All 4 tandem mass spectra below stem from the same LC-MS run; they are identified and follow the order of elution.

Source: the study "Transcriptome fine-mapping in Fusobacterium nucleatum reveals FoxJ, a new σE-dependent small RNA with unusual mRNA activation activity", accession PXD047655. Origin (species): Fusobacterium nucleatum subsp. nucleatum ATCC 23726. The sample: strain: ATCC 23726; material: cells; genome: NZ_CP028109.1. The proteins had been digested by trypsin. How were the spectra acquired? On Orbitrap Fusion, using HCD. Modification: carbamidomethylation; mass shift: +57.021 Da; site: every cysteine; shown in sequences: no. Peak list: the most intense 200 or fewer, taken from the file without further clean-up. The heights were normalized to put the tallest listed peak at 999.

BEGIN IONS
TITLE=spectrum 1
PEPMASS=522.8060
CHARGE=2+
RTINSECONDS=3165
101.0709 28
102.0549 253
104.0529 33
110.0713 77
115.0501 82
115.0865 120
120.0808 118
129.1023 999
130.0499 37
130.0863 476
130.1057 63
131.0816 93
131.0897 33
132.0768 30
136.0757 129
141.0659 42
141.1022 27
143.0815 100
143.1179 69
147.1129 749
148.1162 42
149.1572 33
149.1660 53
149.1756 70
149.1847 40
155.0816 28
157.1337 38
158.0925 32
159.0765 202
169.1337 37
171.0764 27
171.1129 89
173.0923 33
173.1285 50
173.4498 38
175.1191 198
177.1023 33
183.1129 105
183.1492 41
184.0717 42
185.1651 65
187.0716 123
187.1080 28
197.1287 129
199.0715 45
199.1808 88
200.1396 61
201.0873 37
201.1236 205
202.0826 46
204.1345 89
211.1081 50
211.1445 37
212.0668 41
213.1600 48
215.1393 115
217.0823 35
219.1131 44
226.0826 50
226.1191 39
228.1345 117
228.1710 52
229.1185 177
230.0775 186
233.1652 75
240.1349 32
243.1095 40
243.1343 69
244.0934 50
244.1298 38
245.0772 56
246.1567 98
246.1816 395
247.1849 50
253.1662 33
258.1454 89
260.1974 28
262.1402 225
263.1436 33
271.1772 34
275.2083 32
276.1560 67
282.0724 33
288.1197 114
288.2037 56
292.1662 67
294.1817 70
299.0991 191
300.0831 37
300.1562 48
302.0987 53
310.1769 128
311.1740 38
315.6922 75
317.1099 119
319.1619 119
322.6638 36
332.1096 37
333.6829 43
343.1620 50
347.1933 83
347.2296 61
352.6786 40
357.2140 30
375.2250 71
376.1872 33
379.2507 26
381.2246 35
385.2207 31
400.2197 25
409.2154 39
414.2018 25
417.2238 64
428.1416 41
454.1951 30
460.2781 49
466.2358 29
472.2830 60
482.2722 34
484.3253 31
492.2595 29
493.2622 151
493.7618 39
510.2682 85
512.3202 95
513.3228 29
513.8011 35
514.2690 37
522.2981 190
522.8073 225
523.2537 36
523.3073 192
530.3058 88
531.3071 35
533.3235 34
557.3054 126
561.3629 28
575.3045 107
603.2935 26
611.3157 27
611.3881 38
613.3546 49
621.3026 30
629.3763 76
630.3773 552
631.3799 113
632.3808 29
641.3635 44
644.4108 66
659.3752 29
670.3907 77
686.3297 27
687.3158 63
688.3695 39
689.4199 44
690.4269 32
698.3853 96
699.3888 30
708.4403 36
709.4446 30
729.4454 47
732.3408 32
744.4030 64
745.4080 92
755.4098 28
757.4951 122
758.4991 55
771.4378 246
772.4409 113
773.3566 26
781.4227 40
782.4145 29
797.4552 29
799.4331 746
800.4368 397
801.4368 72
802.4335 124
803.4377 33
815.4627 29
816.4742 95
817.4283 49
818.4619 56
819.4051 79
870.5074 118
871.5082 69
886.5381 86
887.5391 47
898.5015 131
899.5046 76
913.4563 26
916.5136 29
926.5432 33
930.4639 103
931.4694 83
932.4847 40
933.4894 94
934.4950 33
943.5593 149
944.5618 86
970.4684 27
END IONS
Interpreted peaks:
102.05  imm E
129.10  y1-H2O+
130.09  y1-NH3+
130.11  y1-H2O+ M+1
131.08  a2+
131.09  y1-NH3+ M+1
141.07  b2-H2O+
147.11  y1+
148.12  y1+ M+1
159.08  b2+
228.17  y2-H2O+
246.18  y2+
247.18  y2+ M+1
288.12  b3+
300.16  int(GEI)
357.21  y3-H2O+
375.23  y3+
379.25  y6++
400.22  b7++
472.28  y8++
512.32  int(EIRL)
513.32  int(EIRL) M+1
513.80  precursor-H2O++
522.81  precursor++
523.31  precursor++ M+1
557.31  b5+
644.41  y5+
670.39  b6+
757.50  y6+
758.50  y6+ M+1
771.44  a7+
772.44  a7+ M+1
781.42  b7-H2O+
799.43  b7+
800.44  b7+ M+1
801.44  b7+ M+2
870.51  a8+
871.51  a8+ M+1
886.54  y7+
887.54  y7+ M+1
898.50  b8+
899.50  b8+ M+1
943.56  y8+
944.56  y8+ M+1
Assignment: TGEIRLEVK
ID confidence: 0.99
PTMs: none | Chemical formula: C45H81N13O15 | Calculated monoisotopic mass: 1043.5975 Da | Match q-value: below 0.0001 | Measured neutral mass: 1043.597 Da

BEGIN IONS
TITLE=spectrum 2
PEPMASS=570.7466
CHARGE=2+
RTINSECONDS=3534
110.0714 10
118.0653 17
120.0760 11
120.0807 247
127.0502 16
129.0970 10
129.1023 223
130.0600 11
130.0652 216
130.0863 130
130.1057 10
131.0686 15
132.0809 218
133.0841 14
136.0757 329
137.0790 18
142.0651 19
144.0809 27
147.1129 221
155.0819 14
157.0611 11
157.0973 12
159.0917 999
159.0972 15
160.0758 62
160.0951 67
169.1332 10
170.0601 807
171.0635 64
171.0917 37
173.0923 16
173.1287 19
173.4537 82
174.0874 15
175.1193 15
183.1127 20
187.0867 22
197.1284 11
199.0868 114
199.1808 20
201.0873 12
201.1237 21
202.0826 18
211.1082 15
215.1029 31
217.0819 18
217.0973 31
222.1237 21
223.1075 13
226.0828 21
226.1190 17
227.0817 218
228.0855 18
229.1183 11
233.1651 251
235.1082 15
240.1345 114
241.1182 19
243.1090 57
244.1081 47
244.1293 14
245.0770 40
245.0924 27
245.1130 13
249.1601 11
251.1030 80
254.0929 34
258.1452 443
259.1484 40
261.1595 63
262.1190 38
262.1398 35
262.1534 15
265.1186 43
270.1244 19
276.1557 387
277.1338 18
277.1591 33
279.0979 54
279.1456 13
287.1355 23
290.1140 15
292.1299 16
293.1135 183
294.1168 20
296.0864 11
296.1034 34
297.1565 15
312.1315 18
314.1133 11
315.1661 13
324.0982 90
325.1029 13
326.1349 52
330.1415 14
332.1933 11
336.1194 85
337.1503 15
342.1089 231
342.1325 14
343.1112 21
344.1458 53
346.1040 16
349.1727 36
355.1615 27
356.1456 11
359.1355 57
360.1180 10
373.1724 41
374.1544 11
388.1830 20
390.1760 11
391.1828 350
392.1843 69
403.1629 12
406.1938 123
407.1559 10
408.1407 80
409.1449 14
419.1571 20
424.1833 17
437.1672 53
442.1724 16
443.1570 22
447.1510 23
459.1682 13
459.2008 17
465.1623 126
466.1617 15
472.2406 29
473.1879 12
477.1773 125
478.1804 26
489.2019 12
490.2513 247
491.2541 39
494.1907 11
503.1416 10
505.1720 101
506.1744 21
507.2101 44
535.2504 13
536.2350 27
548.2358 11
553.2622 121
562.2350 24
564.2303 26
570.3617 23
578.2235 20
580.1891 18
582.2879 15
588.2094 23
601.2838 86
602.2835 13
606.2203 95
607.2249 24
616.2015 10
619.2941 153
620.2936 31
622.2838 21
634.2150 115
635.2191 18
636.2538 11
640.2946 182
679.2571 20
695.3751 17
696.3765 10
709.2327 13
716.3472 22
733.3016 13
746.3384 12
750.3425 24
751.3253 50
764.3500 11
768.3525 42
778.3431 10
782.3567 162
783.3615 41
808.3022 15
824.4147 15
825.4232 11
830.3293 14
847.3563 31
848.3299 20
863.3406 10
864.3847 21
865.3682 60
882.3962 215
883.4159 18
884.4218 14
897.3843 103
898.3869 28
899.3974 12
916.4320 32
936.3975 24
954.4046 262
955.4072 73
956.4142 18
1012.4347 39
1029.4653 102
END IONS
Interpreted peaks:
129.10  y1-H2O+
130.09  y1-NH3+
136.08  imm Y
137.08  imm Y M+1
147.11  y1+
159.09  imm W
160.10  imm W M+1
244.11  b2+
258.15  y2-H2O+
259.15  y2-H2O+ M+1
276.16  y2+
277.16  y2+ M+1
326.13  int(EVD-H2O)
336.12  int(GDY)
344.15  int(EVD)
359.14  b3+
373.17  y3-H2O+
374.15  y3-NH3+
391.18  y3+
392.18  int(YEV)
408.14  int(DYE)
409.14  int(DYE) M+1
465.16  int(GDYE)
466.16  int(GDYE) M+1
472.24  y4-H2O+
473.19  int(EVDE)
490.25  y4+
491.25  y4+ M+1
507.21  int(DYEV)
562.24  precursor-NH3++
601.28  y5-H2O+
602.28  y5-H2O+ M+1
619.29  y5+
620.29  y5+ M+1
764.35  y6-H2O+
782.36  y6+
783.36  y6+ M+1
897.38  y7+
898.39  y7+ M+1
899.40  y7+ M+2
936.40  y8-H2O+
954.40  y8+
955.41  y8+ M+1
956.41  y8+ M+2
Assignment: WGDYEVDEK
ID confidence: 0.99
PTMs: none | Chemical formula: C51H69N11O19 | Calculated monoisotopic mass: 1139.4771 Da | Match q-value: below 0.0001 | Measured neutral mass: 1139.479 Da

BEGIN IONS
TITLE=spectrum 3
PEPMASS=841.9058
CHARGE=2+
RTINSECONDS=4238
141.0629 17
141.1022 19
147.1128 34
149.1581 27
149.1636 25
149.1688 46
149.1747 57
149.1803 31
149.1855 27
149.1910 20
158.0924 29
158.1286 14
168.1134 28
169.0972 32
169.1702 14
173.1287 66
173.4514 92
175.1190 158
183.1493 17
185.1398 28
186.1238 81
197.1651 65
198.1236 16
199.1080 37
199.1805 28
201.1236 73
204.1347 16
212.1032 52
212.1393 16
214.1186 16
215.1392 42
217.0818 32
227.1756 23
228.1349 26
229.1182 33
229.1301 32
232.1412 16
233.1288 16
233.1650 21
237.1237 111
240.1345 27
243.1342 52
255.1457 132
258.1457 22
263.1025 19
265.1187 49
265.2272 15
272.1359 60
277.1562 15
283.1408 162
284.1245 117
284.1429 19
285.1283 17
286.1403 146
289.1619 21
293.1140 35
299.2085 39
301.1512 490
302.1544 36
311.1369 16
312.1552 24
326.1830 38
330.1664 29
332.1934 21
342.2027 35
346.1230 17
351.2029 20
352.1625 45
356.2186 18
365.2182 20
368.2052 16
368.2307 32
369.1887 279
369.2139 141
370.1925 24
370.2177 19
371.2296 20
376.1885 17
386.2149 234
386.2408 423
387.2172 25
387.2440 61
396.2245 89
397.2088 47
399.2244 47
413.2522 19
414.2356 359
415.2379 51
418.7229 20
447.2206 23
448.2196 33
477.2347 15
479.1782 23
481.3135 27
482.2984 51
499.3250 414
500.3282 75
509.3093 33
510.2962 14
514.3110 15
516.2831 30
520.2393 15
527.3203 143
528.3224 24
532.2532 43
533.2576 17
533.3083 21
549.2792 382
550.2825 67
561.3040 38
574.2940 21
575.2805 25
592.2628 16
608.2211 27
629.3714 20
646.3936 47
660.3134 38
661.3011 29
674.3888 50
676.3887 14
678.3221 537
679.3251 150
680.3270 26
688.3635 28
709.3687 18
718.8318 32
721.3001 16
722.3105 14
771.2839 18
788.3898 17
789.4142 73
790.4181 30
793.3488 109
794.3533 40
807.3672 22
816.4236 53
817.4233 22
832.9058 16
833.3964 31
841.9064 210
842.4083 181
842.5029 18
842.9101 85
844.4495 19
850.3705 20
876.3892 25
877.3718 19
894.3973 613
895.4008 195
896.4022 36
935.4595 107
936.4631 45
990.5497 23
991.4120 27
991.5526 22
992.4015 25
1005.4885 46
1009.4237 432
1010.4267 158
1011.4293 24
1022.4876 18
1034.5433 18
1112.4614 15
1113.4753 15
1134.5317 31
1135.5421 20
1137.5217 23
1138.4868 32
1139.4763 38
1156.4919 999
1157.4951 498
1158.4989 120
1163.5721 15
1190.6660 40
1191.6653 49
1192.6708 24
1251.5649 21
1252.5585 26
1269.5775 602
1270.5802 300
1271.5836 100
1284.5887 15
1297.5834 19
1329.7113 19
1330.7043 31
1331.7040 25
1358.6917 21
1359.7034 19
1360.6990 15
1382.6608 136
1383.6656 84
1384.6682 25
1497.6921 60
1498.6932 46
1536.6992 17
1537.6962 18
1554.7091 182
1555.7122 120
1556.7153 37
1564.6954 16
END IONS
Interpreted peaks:
158.09  y1-NH3+
158.13  a2+
168.11  b2-H2O+
169.10  b2-NH3+
175.12  y1+
186.12  b2+
199.18  int(II-CO)
201.12  int(DI-CO)
212.10  int(PN)
217.08  int(DT)
227.18  int(II)
229.12  int(DI)
263.10  int(FD)
265.12  int(EY-CO)
272.14  y2-NH3+
283.14  b3-H2O+
284.12  b3-NH3+
284.14  b3-H2O+ M+1
285.13  b3-NH3+ M+1
286.14  int(GDI)
289.16  y2+
293.11  int(EY)
301.15  b3+
302.15  b3+ M+1
342.20  int(DII)
346.12  int(TDE)
368.21  y3-H2O+
369.19  y3-NH3+
370.19  y3-NH3+ M+1
376.19  int(IFD)
386.21  y3+
386.24  a4+
387.22  y3+ M+1
387.24  a4+ M+1
396.22  b4-H2O+
397.21  b4-NH3+
399.22  int(GDII)
414.24  b4+
415.24  b4+ M+1
477.23  int(IFDT)
479.18  int(FDTD)
499.33  a5+
500.33  a5+ M+1
509.31  b5-H2O+
510.30  b5-NH3+
527.32  b5+
528.32  b5+ M+1
532.25  y4-NH3+
533.26  y4-NH3+ M+1
549.28  y4+
550.28  y4+ M+1
646.39  a6+
660.31  y5-H2O+
661.30  y5-NH3+
674.39  b6+
678.32  y5+
679.33  y5+ M+1
680.33  y5+ M+2
789.41  b7+
790.42  b7+ M+1
793.35  y6+
794.35  y6+ M+1
832.91  precursor-H2O++
833.40  precursor-NH3++
841.91  precursor++
842.41  precursor++ M+1
842.91  precursor++ M+2
876.39  y7-H2O+
877.37  y7-NH3+
894.40  y7+
895.40  y7+ M+1
896.40  y7+ M+2
991.41  y8-H2O+
992.40  y8-NH3+
1005.49  b9+
1009.42  y8+
1010.43  y8+ M+1
1011.43  y8+ M+2
1134.53  b10+
1135.54  b10+ M+1
1138.49  y9-H2O+
1139.48  y9-NH3+
1156.49  y9+
1157.50  y9+ M+1
1158.50  y9+ M+2
1251.56  y10-H2O+
1252.56  y10-NH3+
1269.58  y10+
1270.58  y10+ M+1
1271.58  y10+ M+2
1382.66  y11+
1383.67  y11+ M+1
1384.67  y11+ M+2
1497.69  y12+
1498.69  y12+ M+1
1536.70  y13-H2O+
1537.70  y13-NH3+
1554.71  y13+
1555.71  y13+ M+1
1556.72  y13+ M+2
Assignment: KGDIIFDTDEYPNR
ID confidence: 0.99
PTMs: none | Chemical formula: C74H111N19O26 | Calculated monoisotopic mass: 1681.7948 Da | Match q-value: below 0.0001 | Measured neutral mass: 1681.797 Da
Looks chimeric with: ELLYEVPEGGRYEK [z=2] - y1+ 147.11, b2+ 243.13, b3+ 356.22, y6+ 709.37, b7+ 844.45, y8+ 935.46, y10+ 1163.57

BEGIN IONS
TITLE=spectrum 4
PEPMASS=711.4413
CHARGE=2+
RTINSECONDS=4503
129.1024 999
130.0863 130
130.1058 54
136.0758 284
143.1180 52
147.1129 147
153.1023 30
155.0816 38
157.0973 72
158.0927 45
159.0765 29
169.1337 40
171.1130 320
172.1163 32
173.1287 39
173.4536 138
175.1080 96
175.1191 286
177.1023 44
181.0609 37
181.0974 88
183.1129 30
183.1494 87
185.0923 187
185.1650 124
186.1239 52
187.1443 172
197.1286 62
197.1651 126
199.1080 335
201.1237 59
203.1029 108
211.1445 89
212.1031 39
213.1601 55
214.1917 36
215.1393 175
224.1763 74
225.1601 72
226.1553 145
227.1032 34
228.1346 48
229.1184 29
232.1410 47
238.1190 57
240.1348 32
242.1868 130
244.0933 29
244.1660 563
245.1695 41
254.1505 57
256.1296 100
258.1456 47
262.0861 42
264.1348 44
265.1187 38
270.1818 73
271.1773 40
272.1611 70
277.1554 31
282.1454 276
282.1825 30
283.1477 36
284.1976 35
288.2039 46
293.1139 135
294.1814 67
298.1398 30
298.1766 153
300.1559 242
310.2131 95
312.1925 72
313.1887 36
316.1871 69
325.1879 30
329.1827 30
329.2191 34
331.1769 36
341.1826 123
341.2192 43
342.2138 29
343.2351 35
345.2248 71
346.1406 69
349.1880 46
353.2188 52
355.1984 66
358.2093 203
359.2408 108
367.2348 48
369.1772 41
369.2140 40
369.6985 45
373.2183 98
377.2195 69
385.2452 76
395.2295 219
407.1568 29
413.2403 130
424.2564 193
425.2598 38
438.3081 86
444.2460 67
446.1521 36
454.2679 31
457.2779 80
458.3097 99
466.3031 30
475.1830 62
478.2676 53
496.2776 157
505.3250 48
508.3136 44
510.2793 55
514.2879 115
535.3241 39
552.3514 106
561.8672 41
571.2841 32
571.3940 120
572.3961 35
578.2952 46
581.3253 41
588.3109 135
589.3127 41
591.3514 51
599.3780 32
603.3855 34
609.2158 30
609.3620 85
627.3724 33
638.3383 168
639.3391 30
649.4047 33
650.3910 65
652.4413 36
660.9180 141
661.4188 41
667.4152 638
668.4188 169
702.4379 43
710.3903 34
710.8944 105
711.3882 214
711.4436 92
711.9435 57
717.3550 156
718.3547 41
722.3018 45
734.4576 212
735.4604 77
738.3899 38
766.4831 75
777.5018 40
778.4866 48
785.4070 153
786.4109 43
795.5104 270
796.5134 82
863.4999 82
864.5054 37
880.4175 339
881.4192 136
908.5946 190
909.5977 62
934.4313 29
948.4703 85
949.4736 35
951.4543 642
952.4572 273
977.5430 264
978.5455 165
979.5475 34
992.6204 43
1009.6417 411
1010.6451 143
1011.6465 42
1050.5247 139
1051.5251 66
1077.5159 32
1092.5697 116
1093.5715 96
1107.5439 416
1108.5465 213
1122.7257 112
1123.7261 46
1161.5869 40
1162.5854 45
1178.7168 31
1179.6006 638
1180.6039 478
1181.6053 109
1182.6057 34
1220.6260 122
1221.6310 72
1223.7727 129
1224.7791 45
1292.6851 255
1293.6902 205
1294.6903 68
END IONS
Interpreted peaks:
129.10  y1-H2O+
130.09  y1-NH3+
130.11  y1-H2O+ M+1
147.11  y1+
171.11  a2+
172.12  a2+ M+1
181.10  b2-H2O+
199.11  b2+
226.16  y2-H2O+
244.17  y2+
245.17  y2+ M+1
272.16  a3+
282.15  b3-H2O+
283.15  b3-H2O+ M+1
294.18  int(PTI-H2O)
298.18  int(TIT-H2O)
300.16  b3+
310.21  int(PLV)
312.19  int(PTI)
316.19  int(TIT)
341.18  y3-NH3+
343.24  int(TIK)
358.21  y3+
385.25  a4+
395.23  b4-H2O+
413.24  b4+
424.26  int(PLVN)
425.26  int(PLVN) M+1
438.31  int(KPLV)
457.28  y4+
496.28  b5-H2O+
505.33  y9++
514.29  b5+
561.87  y10++
599.38  a6+
603.39  y11-H2O++
609.36  b6-H2O+
627.37  b6+
650.39  y6-NH3+
660.92  y12++
661.42  y12++ M+1
667.42  y6+
668.42  y6+ M+1
702.44  precursor-H2O++
711.44  precursor++
711.94  precursor++ M+1
778.49  y7-NH3+
795.51  y7+
796.51  y7+ M+1
908.59  y8+
909.60  y8+ M+1
992.62  y9-NH3+
1009.64  y9+
1010.65  y9+ M+1
1011.65  y9+ M+2
1122.73  y10+
1123.73  y10+ M+1
1178.72  b11+
1223.77  y11+
1224.78  y11+ M+1
Assignment: TPTITIKPLVNPK
ID confidence: 0.99
PTMs: none | Chemical formula: C66H116N16O18 | Calculated monoisotopic mass: 1420.8654 Da | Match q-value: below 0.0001 | Measured neutral mass: 1420.868 Da